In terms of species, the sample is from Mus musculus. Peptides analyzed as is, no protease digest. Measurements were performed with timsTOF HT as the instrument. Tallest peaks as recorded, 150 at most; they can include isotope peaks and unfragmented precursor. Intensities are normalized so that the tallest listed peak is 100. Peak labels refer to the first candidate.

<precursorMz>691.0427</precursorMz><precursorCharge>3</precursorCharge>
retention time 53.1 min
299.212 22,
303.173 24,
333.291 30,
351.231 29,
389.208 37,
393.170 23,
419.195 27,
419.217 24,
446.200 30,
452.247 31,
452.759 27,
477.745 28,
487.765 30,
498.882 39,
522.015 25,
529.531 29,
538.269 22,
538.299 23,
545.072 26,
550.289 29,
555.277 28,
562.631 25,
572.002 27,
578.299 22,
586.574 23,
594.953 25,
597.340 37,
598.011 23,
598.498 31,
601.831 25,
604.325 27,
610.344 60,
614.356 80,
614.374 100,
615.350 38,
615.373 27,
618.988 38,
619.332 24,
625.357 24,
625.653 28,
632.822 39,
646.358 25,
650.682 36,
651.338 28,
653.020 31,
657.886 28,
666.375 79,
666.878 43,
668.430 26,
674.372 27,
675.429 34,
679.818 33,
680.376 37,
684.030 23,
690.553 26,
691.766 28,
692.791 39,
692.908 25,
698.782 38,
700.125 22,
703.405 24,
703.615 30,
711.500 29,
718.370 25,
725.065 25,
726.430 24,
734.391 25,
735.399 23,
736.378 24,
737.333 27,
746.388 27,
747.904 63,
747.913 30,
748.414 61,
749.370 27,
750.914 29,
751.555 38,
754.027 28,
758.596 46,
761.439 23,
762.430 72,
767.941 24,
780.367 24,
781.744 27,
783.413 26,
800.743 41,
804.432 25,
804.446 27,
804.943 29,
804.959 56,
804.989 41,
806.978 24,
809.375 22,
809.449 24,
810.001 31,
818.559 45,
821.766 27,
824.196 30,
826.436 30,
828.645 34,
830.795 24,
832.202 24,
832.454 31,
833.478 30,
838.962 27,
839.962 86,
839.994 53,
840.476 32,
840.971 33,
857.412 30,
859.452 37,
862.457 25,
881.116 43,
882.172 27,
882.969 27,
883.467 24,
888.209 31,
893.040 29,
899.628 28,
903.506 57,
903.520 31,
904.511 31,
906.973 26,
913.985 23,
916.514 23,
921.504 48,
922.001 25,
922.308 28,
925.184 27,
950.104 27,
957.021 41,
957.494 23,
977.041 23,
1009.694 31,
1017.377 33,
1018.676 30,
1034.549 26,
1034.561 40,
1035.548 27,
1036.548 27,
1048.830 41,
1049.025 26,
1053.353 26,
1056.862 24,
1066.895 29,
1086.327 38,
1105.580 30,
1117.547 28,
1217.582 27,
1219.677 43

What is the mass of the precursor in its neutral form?
2070.106 Da, found by subtracting 1.00728 from the m/z and multiplying the difference by 3.

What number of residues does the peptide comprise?
19 residues.

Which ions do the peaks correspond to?
y3 = 389.208 | b4 = 393.170 | b5-H2O = 446.200 | y8++ = 452.247 | y5-NH3 = 597.340 | y5 = 614.356 | y12++ = 666.375 | y12++ 13C = 666.878 | y13++ = 747.913 | y6 = 761.439 | y14++ = 804.446 | y14++ 13C = 804.943 | y7 = 832.454 | y15++ = 839.962 | y8 = 903.506 | y8 13C = 904.511 | y16++ = 921.504 | y16++ 13C = 922.001 | y17++ = 957.021 | y9 = 1034.549 | y9 13C = 1035.548 | y9 13C2 = 1036.548 | y10 = 1105.580

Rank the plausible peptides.
GTAYAIYLLAMAAFPKKQN
Posterior probability: 0.99

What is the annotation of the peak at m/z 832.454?
That's y7 at m/z 832.454, in other words the last 7 residues (AFPKKQN), charge 1+.